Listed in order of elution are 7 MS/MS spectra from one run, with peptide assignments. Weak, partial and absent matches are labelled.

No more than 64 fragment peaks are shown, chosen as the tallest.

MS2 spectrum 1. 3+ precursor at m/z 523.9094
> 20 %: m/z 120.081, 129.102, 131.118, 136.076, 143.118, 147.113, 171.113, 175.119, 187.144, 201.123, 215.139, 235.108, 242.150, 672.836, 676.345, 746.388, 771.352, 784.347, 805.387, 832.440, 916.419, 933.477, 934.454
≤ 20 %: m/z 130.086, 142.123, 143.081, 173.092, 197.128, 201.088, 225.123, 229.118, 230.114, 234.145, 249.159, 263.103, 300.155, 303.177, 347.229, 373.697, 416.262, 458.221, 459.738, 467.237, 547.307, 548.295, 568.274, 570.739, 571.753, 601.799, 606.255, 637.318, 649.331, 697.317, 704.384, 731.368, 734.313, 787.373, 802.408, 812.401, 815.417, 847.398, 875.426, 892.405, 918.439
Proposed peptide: none found

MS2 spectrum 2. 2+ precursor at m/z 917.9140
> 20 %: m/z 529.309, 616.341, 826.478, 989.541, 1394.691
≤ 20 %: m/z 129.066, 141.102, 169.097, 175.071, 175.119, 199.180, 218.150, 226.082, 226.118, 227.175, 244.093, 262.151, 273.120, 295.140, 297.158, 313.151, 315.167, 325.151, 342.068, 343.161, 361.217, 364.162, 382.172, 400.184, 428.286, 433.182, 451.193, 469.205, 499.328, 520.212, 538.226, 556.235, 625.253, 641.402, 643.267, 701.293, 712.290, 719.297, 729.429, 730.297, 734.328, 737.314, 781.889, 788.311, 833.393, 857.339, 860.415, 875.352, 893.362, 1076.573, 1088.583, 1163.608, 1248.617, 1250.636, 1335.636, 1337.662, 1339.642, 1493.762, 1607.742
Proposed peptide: unidentified

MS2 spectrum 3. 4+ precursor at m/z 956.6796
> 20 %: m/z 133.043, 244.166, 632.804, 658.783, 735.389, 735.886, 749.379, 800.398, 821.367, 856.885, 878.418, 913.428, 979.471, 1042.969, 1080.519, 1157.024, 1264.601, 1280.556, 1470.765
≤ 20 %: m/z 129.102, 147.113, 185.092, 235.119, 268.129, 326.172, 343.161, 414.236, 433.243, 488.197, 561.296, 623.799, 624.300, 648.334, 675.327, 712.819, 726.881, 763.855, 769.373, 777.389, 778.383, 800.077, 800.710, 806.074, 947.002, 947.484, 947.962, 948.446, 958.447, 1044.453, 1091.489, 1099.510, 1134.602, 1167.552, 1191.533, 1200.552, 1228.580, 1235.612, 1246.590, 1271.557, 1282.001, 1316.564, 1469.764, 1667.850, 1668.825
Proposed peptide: SEDSKKPADDQDPIDALSGDLDSC(+57.02)PSTTETSQNTAK (prob. 0.99)
Monoisotopic mass: 3822.6861 Da
Error: +0.8 ppm
Bonds covered: 21 of 35
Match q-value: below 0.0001
Assignments: y1 +K (147.113) | y4 +NTA (433.243) | y5 +Q (561.296) | y6 +S (648.334) | y7 +T (749.379) | y8 +E (878.418) | y9 +T (979.471) | y10 +T (1080.519) | y11 +S (1167.552) | y12 +P (1264.601) | y12(2+) (632.804) | y13(2+) +C(+57.02) (712.819) | b6 (675.327) | b9 +PAD (958.447) | b12 +DQD (1316.564) | b12(2+) (658.783) | b14(2+) +PI (763.855) | b15(2+) +D (821.367) | b16(2+) +A (856.885) | b17(2+) +L (913.428) | b20(2+) +SGD (1042.969) | b21(2+) +L (1099.510) | b22(2+) +D (1157.024) | b23(2+) +S (1200.552) | b24(2+) +C(+57.02) (1280.556) | y1-H2O (129.102) | y12-H2O (1246.590) | y12-H2O(2+) (623.799) | y12-NH3(2+) (624.300) | b23-H2O(2+) (1191.533) | b24-H2O(2+) (1271.557) | int PS (185.092) | int DPI (326.172) | immonium C(cam) (133.043)

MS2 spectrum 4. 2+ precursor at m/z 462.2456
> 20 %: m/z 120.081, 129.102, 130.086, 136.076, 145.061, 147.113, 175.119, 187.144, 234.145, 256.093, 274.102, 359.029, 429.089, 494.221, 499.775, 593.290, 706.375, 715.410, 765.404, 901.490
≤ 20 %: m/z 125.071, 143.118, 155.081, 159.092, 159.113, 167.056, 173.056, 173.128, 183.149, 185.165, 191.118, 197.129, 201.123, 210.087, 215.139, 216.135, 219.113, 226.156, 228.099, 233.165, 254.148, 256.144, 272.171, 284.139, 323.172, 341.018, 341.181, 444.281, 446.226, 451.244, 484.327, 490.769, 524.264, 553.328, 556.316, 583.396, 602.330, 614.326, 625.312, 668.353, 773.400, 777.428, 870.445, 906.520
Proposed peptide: not identified

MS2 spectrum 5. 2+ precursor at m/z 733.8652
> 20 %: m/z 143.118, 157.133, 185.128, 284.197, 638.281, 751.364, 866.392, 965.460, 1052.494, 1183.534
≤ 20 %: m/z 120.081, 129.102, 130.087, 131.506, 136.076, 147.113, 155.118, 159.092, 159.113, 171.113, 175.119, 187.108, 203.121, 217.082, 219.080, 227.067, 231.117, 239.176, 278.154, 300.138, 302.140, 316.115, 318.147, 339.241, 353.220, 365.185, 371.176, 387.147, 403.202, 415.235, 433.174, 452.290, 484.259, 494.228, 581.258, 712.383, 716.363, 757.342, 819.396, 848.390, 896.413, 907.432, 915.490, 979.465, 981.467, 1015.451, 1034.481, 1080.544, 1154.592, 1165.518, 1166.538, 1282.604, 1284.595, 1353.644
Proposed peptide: no confident match

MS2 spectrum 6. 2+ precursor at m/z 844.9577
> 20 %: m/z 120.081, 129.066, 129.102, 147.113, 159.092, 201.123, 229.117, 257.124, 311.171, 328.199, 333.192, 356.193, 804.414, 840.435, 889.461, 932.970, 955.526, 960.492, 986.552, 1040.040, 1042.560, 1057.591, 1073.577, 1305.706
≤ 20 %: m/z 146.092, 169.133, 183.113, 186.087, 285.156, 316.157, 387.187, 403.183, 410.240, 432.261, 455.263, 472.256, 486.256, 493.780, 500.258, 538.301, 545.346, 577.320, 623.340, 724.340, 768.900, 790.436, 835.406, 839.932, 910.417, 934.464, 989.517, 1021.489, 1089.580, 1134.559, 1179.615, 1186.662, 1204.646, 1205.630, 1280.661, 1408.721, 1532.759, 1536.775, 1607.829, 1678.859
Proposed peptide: KNPYLIC(+57.02)PATIGDVK (prob. 0.90)
Monoisotopic mass: 1687.8967 Da
Error: +2.4 ppm
Bonds covered: 5 of 14
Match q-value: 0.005
Assignments: y1 +K (147.113) | y9 (960.492) | y10 +I (1073.577) | y11 +L (1186.662) | b7 (889.461) | y1-H2O (129.102)

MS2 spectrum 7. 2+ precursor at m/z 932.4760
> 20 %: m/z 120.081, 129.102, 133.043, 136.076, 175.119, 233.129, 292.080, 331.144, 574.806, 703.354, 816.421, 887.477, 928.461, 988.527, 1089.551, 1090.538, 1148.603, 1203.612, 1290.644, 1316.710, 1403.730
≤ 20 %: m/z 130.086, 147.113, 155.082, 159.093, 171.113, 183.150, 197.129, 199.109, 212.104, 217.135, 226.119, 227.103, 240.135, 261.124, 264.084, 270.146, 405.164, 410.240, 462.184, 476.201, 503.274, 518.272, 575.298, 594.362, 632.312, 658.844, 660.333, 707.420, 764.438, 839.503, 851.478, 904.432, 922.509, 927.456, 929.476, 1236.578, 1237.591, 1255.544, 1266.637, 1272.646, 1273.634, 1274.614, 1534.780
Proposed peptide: LESWKEGPYTVDAIQK (prob. 0.50)
Assignments: y1 +K (147.113) | y13 (1534.780) | b8 (927.456) | b9 +Y (1090.538) | b11 +TV (1290.644) | y1-H2O (129.102) | y1-NH3 (130.086) | y11-NH3 (1203.612) | b11-H2O (1272.646) | b11-NH3 (1273.634) | immonium Y (136.076) | immonium W (159.093)

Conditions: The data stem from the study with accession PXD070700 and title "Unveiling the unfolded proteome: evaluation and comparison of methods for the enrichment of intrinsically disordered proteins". Material from Homo sapiens was analysed. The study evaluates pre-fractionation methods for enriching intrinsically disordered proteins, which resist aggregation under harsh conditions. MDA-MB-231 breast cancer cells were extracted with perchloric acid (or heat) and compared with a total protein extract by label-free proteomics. Recorded for this sample: strain: MDA-MB-231; material: cells; health: breast adenocarcinoma; medium: DMEM with 10% fetal bovine serum. The digest was prepared with trypsin. Mass spectrometer Orbitrap Exploris 240, fragmentation HCD.